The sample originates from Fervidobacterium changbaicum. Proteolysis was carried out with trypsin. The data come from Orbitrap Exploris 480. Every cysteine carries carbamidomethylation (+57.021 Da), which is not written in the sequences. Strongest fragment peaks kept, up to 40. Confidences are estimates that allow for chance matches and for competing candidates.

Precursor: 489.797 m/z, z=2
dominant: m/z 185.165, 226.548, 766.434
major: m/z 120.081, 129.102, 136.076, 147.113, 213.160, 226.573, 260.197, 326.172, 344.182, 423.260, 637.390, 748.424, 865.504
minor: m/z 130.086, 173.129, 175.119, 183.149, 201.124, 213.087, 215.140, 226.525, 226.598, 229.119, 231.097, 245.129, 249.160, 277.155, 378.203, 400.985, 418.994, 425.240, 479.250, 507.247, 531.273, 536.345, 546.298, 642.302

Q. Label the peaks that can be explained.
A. {"y1-H2O": 129.102, "y1-NH3": 130.086, "immonium Y": 136.076, "y1": 147.113, "a2": 185.165, "VE-CO internal": 201.124, "ET-H2O internal": 213.087, "b2": 213.160, "TL internal": 215.140, "VE internal": 229.119, "ET internal": 231.097, "LY-CO internal": 249.160, "y2": 260.197, "LY internal": 277.155, "ETL-H2O internal": 326.172, "ETL internal": 344.182, "TLY internal": 378.203, "y3": 423.260, "b4-H2O": 425.240, "ETLY internal": 507.247, "y4": 536.345, "y5": 637.390, "y6-H2O": 748.424, "y6": 766.434, "y7": 865.504}

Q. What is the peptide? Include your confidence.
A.
1. IVETLYIK (very high)